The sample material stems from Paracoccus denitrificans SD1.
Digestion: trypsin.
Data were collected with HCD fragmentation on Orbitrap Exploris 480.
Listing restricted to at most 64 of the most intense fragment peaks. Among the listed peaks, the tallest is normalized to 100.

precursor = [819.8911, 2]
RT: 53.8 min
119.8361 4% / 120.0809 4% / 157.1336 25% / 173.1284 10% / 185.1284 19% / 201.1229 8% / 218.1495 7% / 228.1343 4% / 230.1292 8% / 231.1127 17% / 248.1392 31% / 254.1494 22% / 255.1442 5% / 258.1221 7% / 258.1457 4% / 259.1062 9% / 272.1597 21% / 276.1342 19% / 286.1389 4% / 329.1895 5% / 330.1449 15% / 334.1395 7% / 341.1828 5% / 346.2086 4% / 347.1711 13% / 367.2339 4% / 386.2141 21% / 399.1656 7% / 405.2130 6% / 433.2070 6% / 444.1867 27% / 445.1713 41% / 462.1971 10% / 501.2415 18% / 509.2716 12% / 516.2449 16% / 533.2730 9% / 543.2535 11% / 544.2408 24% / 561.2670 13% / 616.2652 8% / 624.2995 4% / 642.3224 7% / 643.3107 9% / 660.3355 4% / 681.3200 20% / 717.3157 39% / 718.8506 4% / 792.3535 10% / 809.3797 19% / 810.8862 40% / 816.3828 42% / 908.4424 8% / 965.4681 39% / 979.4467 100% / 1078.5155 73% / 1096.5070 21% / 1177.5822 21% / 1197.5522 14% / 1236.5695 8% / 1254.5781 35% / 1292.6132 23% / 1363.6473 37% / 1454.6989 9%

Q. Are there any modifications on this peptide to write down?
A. None to report.

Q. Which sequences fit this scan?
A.
#1 QFADVVYVTDDNPR, probability 99%

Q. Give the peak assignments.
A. {"386.2141": "y(3)", "501.2415": "y(4)", "616.2652": "y(5)", "717.3157": "y(6)", "816.3828": "y(7)", "979.4467": "y(8)", "1078.5155": "y(9)", "1177.5822": "y(10)", "1292.6132": "y(11)", "1363.6473": "y(12)", "276.1342": "b(2)", "347.1711": "b(3)", "462.1971": "b(4)", "561.2670": "b(5)", "660.3355": "b(6)", "255.1442": "y(2)-NH3", "258.1221": "b(2)-H2O", "259.1062": "b(2)-NH3", "330.1449": "b(3)-NH3", "444.1867": "b(4)-H2O", "445.1713": "b(4)-NH3", "543.2535": "b(5)-H2O", "544.2408": "b(5)-NH3", "642.3224": "b(6)-H2O", "643.3107": "b(6)-NH3", "248.1392": "a(2)", "533.2730": "a(5)", "810.8862": "precursor-H2O++", "173.1284": "internal VT-CO", "201.1229": "internal VT", "286.1389": "internal ADV", "334.1395": "internal FAD", "433.2070": "internal FADV", "120.0809": "Imm-F"}
Further peaks fit a co-eluting peptide: AISLGTMGVQGDYQAK/2 at m/z 819.91, with b(2) 185.1284, y(2) 218.1495, b(3) 272.1597, y(3) 346.2086, y(4) 509.2716, y(5) 624.2995, y(6) 681.3200, y(7) 809.3797, y(8) 908.4424, y(9) 965.4681, y(10) 1096.5070, y(11) 1197.5522, y(12) 1254.5781, y(14) 1454.6989